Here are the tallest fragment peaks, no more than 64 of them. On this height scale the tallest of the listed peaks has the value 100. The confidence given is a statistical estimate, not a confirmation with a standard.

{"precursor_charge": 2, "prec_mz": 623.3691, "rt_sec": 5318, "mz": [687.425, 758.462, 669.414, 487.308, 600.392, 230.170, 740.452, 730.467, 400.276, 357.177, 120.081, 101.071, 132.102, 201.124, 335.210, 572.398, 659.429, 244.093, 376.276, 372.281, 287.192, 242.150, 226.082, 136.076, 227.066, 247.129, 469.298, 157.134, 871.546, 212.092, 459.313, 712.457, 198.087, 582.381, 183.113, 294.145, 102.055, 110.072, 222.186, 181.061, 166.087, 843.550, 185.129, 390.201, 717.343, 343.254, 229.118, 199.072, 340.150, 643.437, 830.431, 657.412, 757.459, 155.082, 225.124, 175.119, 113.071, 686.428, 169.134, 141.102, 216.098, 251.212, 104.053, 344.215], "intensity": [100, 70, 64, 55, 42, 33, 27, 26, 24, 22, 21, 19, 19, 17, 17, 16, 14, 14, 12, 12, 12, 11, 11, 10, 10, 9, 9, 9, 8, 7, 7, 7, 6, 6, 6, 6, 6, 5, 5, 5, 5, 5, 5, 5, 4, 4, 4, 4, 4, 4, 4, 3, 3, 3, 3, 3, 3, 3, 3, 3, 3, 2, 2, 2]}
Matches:
  (+229.16)-GLSLSALQDL [99%]
PTMs: a TMT 6/10/11-plex tag on the N-terminus
Formula: C52[13C]4H97N12[15N]O18
Calculated mass: 1244.7179 Da
Error: +4.6 ppm
Explained intensity: 77%
Backbone bonds with an ion: 9 of 9
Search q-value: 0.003
Protein: Troponin I, slow skeletal muscle (Tnni1, Q9WUZ5)
Taxon: Mus musculus
Stretches of unproven order: none
Identified fragments:
ion	m/z
imm Q	101.071
y1	132.102
int(AL-28)	157.134
int(LS-18)	183.113
int(AL)	185.129
int(LS)	201.124
int(QD-28)	216.098
y2-18	229.118
tag ion	230.170
int(LQ)	242.150
int(QD)	244.093
y2	247.129
b1	287.192
y3-18	357.177
a2	372.281
b2	400.276
a3	459.313
b3-18	469.298
b3	487.308
a4	572.398
b4-18	582.381
b4	600.392
a5	659.429
b5-18	669.414
b5	687.425
a6	730.467
b6-18	740.452
b6	758.462
a7	843.550
b7	871.546

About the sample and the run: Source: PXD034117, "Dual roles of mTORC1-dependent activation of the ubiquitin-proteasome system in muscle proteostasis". This one is from Mus musculus. Sample conditions: material: skeletal muscle. Digestion enzyme: trypsin. Measurements were performed with Q Exactive HF as the instrument.